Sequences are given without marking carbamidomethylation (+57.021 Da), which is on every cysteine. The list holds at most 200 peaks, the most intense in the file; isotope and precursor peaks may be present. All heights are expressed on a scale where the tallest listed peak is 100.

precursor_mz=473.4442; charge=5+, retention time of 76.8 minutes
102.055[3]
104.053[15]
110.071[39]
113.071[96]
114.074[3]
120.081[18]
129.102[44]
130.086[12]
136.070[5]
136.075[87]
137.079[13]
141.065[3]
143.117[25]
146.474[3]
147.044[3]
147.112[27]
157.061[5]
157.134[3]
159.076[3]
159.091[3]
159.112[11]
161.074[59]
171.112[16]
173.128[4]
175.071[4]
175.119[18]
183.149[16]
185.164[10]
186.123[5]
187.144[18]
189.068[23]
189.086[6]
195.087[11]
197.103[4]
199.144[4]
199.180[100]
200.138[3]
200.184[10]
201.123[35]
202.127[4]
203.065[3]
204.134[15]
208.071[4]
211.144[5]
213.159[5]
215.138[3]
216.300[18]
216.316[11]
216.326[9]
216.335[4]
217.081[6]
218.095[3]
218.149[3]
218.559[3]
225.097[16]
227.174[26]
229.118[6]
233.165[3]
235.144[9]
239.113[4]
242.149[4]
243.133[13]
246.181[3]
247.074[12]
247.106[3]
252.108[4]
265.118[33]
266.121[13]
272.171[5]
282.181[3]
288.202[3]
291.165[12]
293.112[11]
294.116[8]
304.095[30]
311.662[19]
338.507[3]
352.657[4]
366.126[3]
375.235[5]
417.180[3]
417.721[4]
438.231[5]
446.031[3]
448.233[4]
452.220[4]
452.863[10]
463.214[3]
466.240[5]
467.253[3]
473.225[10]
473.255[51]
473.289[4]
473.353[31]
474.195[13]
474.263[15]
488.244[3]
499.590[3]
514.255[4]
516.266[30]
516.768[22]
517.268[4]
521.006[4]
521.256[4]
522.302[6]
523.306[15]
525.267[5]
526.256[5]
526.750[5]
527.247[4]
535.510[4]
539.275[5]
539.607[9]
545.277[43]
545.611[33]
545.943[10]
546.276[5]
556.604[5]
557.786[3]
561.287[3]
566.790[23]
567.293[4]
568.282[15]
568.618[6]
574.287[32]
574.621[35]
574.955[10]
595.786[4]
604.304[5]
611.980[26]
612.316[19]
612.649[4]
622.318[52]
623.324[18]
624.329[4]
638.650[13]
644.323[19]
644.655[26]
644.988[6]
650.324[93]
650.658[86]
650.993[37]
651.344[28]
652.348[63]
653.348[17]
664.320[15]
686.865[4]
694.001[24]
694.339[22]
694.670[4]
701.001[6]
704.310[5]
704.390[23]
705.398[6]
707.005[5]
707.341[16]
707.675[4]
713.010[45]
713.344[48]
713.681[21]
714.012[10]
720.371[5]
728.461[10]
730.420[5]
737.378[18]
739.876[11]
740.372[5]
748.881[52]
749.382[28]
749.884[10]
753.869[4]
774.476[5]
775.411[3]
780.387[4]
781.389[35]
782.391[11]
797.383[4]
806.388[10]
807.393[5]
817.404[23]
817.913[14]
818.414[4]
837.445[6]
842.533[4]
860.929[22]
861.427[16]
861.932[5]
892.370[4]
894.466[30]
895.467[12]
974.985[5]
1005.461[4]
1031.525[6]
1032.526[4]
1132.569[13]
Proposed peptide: ILGMDLSHGGHLTHGSKPSFSGK
ID confidence: 0.99
PTMs: none
Molecular formula: C103H163N31O31S
Monoisotopic mass: 2362.1852 Da
Share of listed intensity explained: 59%
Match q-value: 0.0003
Residues whose order the peaks leave open: G10-L12, S16-K17
Marked peaks:
147.112 → y1
204.134 → y2
291.165 → y3
438.231 → y4
525.267 → y5
622.318 → y6
311.662 → y6++
837.445 → y8
894.466 → y9
1031.525 → y10
516.266 → y10++
1132.569 → y11
566.790 → y11++
720.371 → y14++
748.881 → y15++
499.590 → y15+++
817.404 → y16++
545.277 → y16+++
860.929 → y17++
574.287 → y17+++
611.980 → y18+++
974.985 → y19++
650.324 → y19+++
694.001 → y20+++
713.010 → y21+++
227.174 → b2
129.102 → y1-H2O
130.086 → y1-NH3
186.123 → y2-H2O
604.304 → y6-H2O
557.786 → y11-H2O++
739.876 → y15-H2O++
199.180 → a2
143.117 → LG-CO internal
161.074 → GM-CO internal
171.112 → LG internal
173.128 → LS-CO internal
187.144 → LT-CO internal
189.068 → GM internal
195.087 → HG internal
197.103 → SH-CO internal
201.123 → LS internal
215.138 → LT internal
225.097 → SH internal
229.118 → DL internal
239.113 → TH internal
247.074 → MD internal
252.108 → HGG internal
304.095 → GMD internal
417.180 → LGMD internal
104.053 → Imm-M
110.071 → Imm-H
120.081 → Imm-F
200.184 → a2 13C
202.127 → LS internal 13C
516.768 → y10++ 13C
517.268 → y10++ 13C2
545.611 → y16+++ 13C
545.943 → y16+++ 13C2
546.276 → y16+++ 13C3
567.293 → y11++ 13C
574.621 → y17+++ 13C
574.955 → y17+++ 13C2
612.316 → y18+++ 13C
612.649 → y18+++ 13C2
623.324 → y6 13C
624.329 → y6 13C2
650.658 → y19+++ 13C
650.993 → y19+++ 13C2
694.339 → y20+++ 13C
694.670 → y20+++ 13C2
713.344 → y21+++ 13C
713.681 → y21+++ 13C2
714.012 → y21+++ 13C3
740.372 → y15-H2O++ 13C
749.382 → y15++ 13C
749.884 → y15++ 13C2
861.427 → y17++ 13C
861.932 → y17++ 13C2
895.467 → y9 13C
1032.526 → y10 13C

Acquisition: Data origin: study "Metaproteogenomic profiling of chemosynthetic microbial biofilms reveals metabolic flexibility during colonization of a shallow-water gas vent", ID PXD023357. The proteins were cleaved with trypsin.